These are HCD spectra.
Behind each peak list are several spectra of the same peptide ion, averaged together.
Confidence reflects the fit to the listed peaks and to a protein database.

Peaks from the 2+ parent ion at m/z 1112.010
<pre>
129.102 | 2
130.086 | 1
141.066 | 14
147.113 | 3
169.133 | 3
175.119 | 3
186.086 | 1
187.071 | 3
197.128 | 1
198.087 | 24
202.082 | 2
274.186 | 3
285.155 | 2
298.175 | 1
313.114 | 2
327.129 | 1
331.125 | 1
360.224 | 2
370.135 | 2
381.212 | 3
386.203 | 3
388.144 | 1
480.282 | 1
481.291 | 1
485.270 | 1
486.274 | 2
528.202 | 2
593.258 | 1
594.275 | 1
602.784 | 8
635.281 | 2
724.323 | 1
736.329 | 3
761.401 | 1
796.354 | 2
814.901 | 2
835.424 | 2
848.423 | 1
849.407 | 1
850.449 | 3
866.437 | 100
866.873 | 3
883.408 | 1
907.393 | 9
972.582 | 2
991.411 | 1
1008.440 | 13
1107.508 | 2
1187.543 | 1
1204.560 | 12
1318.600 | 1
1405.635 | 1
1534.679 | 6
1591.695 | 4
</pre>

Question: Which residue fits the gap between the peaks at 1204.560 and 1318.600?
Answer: Observed 114.040, residue mass 114.043, matched to asparagine (N).

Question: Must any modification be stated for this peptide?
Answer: Yes, namely oxidation on M6 and carbamidomethylation on C17.

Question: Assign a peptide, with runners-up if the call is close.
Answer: ISARGM(ox)GESNPVTGNTC(cam)DNVK (99%)

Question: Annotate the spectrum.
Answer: 147.11 (y1 +K) | 360.22 (y3 +NV) | 635.28 (y5 +C(cam)D) | 736.33 (y6 +T) | 907.39 (y8 +GN) | 1008.44 (y9 +T) | 1107.51 (y10 +V) | 1204.56 (y11 +P) | 602.78 (y11++) | 1318.60 (y12 +N) | 1405.64 (y13 +S) | 1534.68 (y14 +E) | 1591.70 (y15 +G) | 796.35 (y15++) | 129.10 (y1-H2O) | 130.09 (y1-NH3) | 991.41 (y9-NH3) | 1187.54 (y11-NH3) | 594.28 (y11-NH3++) | 298.18 (internal-PVT) | 313.11 (internal-ESN-H2O) | 331.13 (internal-ESN) | 388.14 (internal-GESN)

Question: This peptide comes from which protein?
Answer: Outer membrane protein A (ompA, P0A910), residues 295 to 315.

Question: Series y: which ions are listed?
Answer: y1, y3, y5, y6, y8, y9, y10, y11, y12, y13, y14 and y15.

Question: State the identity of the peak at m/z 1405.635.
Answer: What appears at m/z 1405.635 is y13, namely the last 13 residues (SNPVTGNTCDNVK), charge 1+.